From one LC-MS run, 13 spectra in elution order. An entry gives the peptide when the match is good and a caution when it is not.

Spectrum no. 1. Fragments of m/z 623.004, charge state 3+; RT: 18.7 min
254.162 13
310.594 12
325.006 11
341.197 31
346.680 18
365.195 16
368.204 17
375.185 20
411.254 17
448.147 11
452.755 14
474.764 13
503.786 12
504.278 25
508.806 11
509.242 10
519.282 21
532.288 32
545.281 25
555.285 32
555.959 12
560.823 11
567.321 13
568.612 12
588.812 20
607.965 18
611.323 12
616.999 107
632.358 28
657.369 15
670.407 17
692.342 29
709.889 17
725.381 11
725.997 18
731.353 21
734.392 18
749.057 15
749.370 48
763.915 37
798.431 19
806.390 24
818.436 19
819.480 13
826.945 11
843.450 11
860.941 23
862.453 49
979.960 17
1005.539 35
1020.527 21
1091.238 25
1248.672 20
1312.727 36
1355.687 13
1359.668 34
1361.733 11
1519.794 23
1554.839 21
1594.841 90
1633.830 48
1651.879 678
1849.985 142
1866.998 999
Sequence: SK(+57.02)PHLNIGTIGHVDHGK
Posterior probability: 55%
Could also be: SKPH(+57.02)LNIGTIGHVDHGK 10%; (+57.02)-SKPHLNIGTIGHVDHGK 5%
Assignments (top candidate):
y3 341.197
y5 555.285
y6 692.342
y6++ 346.680
y7 749.370
y7++ 375.185
y8 862.453
y10 1020.527
y15 1594.841
y15+++ 532.288
b6 734.392
b8++ 452.755
b9 1005.539
b12 1312.727
b14++ 763.915
b16++ 860.941
y7-H2O 731.353
parent-H2O+++ 616.999
parent 1866.998

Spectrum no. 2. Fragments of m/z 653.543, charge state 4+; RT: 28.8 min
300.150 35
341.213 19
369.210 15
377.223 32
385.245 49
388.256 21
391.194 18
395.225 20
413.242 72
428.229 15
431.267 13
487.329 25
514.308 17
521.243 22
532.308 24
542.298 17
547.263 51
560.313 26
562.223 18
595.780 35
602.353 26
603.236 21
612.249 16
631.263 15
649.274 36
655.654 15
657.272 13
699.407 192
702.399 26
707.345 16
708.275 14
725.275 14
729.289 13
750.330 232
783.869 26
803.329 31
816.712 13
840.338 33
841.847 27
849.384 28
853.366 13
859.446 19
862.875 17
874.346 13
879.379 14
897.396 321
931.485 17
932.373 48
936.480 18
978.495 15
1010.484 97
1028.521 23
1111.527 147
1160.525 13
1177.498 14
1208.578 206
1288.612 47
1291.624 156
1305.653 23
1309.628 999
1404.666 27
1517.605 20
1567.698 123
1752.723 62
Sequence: FGGKDT(-18.01)DGDGIYDKDDAC(+57.02)PDVAGLK
Posterior probability: 10%
Could also be: FGGKDTD(-18.01)GDGIYDKDDAC(+57.02)PDVAGLK 10%; FGGKDTDGD(-18.01)GIYDKDDAC(+57.02)PDVAGLK 10%; FGGKD(-18.01)TDGDGIYDKDDAC(+57.02)PDVAGLK 10%
Assignments (top candidate):
y4 388.256
y5 487.329
y6 602.353
y7 699.407
y8 859.446
y11 1160.525
y12 1288.612
y14++ 783.869
b10 932.373
b17 1752.723

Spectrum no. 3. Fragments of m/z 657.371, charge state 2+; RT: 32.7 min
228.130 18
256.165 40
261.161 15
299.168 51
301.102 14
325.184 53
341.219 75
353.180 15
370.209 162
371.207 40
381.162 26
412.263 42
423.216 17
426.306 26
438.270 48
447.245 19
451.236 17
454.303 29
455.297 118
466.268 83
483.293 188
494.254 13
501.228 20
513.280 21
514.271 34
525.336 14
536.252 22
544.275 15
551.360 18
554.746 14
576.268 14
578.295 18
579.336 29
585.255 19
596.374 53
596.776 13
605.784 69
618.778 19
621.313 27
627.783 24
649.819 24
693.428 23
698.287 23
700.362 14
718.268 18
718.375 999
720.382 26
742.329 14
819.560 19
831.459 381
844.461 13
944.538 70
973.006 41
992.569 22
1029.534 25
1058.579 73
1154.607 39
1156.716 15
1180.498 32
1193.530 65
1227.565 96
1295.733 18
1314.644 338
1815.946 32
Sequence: AAINIIPSSTGAAK
Posterior probability: 90%
Could also be: none in contention
Assignments:
y7 621.313
y8 718.375
y9 831.459
y10 944.538
y11 1058.579
b3 256.165
b4 370.209
b5 483.293
b6 596.374
b7 693.428
y8-H2O 700.362
b4-NH3 353.180
b5-NH3 466.268
a5 455.297
int(AIN) 299.168
int(INI) 341.219
int(NIIP) 438.270
int(INII) 454.303
int(PSSTGA) 501.228

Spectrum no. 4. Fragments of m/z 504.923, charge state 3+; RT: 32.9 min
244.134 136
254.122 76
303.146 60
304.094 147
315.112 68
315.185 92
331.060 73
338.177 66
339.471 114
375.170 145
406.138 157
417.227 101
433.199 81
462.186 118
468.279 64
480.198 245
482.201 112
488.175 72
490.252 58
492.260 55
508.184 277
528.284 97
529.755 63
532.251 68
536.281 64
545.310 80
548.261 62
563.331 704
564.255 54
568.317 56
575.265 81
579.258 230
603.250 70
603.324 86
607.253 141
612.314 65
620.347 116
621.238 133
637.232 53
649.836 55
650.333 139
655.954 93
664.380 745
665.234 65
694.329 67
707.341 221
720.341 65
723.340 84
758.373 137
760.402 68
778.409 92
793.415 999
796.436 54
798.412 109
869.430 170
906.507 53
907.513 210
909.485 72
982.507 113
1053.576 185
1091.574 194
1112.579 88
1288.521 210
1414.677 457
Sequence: VN(+0.98)GMGFIETPYRK
Posterior probability: 95%
Could also be: none in contention
Assignments:
y4 563.331
y5 664.380
y6 793.415
y7 906.507
y8 1053.576
y11++ 649.836
y12++ 707.341
b6 607.253
b7 720.341
y10-H2O++ 612.314
a6 579.258
int(PYR) 417.227

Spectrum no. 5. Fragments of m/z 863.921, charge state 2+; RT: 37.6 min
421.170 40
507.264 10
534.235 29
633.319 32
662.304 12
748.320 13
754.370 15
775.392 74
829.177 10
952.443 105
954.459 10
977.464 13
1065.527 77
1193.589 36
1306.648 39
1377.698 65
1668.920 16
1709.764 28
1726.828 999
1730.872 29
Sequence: GYEALQLGFDDKNEK
Posterior probability: 90%
Could also be: none in contention
Assignments:
y5 633.319
y8 952.443
y9 1065.527
y10 1193.589
y11 1306.648
y12 1377.698
b4 421.170
b6 662.304
b7 775.392
parent 1726.828

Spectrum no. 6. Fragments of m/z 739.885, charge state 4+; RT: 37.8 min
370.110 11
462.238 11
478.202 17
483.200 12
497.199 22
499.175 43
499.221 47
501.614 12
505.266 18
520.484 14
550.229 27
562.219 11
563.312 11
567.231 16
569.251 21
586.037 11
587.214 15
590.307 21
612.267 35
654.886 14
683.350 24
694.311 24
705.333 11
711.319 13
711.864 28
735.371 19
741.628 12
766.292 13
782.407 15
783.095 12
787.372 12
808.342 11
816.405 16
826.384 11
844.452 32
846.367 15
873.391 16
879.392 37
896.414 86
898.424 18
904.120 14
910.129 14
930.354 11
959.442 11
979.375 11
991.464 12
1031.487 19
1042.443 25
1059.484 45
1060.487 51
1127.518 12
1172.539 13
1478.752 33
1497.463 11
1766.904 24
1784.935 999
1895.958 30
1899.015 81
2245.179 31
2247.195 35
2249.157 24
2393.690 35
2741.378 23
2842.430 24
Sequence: LTN(-17.03)GNEVNAYIPGEGHNLQEHSIVLVR
Posterior probability: 15%
Could also be: LTNGN(-17.03)EVNAYIPGEGHNLQEHSIVLVR 15%
Assignments (top candidate):
y15++ 844.452
y16 1784.935
y21+++ 782.407
b6 612.267
b7 711.319
b9 896.414
b10 1059.484
b11 1172.539
y16-H2O 1766.904
b7-NH3 694.311
b8-NH3 808.342
b9-NH3 879.392
b10-NH3 1042.443
b17-H2O++ 873.391
b21-NH3++ 1127.518
parent-H2O++++ 735.371
parent++ 1478.752
int(NAYI) 462.238
int(PGEGH) 478.202
b10 iso1 1060.487

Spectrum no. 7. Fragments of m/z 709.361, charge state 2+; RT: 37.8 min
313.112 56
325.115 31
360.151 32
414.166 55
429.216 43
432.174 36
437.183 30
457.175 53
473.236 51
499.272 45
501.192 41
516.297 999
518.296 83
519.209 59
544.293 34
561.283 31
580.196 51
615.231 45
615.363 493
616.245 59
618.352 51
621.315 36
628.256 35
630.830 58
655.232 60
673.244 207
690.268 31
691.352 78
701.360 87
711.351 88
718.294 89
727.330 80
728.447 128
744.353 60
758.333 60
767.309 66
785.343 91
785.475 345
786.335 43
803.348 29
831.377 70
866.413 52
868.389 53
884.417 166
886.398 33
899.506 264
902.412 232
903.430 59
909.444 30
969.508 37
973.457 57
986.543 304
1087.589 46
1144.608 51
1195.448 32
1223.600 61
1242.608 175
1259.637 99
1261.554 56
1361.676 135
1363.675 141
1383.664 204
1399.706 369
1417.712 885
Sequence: GTN(+0.98)GTSNGIVPMLR
Posterior probability: 99%
Could also be: none in contention
Assignments:
y4 516.297
y5 615.363
y6 728.447
y7 785.475
y8 899.506
y9 986.543
y10 1087.589
y10++ 544.293
y11 1144.608
y12 1259.637
b5 432.174
b6 519.209
b8 690.268
b9 803.348
b10 902.412
y4-NH3 499.272
y9-NH3 969.508
y12-NH3 1242.608
y12-H2O++ 621.315
b4-H2O 313.112
b5-H2O 414.166
b6-H2O 501.192
b7-H2O 615.231
b8-NH3 673.244
b9-H2O 785.343
b9-NH3 786.335
b10-H2O 884.417
parent 1417.712
int(GTSN) 360.151

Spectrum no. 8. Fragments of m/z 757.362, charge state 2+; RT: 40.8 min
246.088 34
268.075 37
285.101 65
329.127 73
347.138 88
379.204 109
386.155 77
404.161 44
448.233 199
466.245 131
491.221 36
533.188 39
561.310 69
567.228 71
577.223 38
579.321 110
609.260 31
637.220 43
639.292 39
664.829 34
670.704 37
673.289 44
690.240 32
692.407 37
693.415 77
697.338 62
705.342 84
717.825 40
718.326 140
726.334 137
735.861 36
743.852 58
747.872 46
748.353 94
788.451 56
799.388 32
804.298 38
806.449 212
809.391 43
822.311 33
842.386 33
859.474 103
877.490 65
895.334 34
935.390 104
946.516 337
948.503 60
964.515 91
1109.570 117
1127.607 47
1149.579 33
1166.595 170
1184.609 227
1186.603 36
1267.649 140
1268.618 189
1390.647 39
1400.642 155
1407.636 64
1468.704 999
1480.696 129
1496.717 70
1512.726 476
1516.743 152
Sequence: unassigned

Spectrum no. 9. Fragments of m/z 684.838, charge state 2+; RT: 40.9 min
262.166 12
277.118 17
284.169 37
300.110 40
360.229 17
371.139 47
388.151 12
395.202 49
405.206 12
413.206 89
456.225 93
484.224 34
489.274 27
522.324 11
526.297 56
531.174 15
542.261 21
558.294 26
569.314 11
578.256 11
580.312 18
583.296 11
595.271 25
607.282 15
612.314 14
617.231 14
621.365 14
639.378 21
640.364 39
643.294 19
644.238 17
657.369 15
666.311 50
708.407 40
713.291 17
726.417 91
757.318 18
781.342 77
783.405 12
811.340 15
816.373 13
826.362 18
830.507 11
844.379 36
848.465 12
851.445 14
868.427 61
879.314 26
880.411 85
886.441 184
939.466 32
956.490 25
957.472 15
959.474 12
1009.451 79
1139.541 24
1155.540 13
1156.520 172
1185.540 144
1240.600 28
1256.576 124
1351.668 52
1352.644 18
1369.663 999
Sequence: VLFEVDAN(+0.98)GEFK
Posterior probability: 85%
Could also be: none in contention
Assignments:
y5 595.271
y6 666.311
y7 781.342
y8 880.411
y9 1009.451
y10 1156.520
b3 360.229
b4 489.274
y5-NH3 578.256

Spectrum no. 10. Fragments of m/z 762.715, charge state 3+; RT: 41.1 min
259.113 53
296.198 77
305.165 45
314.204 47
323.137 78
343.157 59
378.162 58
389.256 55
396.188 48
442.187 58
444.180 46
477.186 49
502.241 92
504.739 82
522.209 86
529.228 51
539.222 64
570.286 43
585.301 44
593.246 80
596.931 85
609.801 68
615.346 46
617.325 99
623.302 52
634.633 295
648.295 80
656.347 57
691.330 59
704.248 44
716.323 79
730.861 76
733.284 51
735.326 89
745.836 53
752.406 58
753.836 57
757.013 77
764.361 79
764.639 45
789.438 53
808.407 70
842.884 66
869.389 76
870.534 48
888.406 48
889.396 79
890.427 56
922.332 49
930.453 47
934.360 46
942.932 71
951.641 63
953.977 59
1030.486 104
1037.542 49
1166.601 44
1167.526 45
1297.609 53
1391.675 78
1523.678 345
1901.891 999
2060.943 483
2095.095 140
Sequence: IISAPSADAPMFVMGVNHETAK
Posterior probability: 55%
Could also be: none in contention
Assignments:
y5 585.301
y13++ 730.861
y18 1901.891
y20++ 1030.486
b3 314.204
y18-NH3++ 942.932
b3-H2O 296.198

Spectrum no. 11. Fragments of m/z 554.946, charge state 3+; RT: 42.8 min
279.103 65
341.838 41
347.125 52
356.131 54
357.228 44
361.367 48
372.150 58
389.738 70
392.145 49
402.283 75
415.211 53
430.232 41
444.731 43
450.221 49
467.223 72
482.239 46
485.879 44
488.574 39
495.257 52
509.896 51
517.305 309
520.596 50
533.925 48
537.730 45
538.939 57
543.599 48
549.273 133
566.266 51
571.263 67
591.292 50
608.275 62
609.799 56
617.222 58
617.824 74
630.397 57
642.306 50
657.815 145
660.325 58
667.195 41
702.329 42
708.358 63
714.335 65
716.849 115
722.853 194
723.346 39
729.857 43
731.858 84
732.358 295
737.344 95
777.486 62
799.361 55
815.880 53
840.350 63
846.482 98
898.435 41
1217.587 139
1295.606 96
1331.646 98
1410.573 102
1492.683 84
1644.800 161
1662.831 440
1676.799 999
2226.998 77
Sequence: unidentified

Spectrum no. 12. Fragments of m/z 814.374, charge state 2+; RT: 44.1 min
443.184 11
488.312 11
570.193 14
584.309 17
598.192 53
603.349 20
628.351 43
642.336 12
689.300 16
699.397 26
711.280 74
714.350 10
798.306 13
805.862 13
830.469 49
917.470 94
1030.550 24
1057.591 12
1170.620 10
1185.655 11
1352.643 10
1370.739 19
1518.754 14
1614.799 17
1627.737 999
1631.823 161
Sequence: C(+39.99)TTDHISMAGPWLR
Posterior probability: 35%
Could also be: none in contention
Assignments:
y5 628.351
y6 699.397
y8 917.470
y9 1030.550
y10++ 584.309
b5 598.192
b6 711.280
b7 798.306
parent-NH3++ 805.862
parent 1627.737

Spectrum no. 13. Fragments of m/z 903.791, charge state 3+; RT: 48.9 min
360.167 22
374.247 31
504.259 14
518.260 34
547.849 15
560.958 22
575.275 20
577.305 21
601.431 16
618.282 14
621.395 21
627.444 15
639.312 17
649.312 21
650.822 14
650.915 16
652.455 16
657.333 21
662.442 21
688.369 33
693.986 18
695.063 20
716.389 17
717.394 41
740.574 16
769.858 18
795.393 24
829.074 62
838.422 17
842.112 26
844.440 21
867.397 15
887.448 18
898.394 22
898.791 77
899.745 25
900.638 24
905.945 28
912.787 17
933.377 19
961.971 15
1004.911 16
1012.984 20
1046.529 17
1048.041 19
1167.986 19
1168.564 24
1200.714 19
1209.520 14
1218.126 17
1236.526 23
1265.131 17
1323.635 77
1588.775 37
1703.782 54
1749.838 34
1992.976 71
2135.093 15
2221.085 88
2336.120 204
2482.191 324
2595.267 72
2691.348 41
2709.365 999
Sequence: ILFDEVNTTFTHGNIYGVIGAN(+0.98)GAGK
Posterior probability: 80%
Could also be: none in contention
Assignments:
y6 518.260
y7 575.275
y8 688.369
y10 844.440
y11++ 504.259
y20 1992.976
y21++ 1046.529
y22 2221.085
y23 2336.120
y23++ 1168.564
b3 374.247
b6 717.394
b14++ 795.393
b17++ 961.971
b19 2135.093
parent 2709.365

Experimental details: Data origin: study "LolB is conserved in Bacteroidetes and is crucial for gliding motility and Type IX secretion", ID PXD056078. Organism(s): Flavobacterium johnsoniae. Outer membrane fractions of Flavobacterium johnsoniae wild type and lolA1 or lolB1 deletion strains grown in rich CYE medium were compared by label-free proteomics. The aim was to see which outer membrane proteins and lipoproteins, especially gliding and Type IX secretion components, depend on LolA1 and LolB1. Digestion was done with trypsin. Instrument = timsTOF Pro.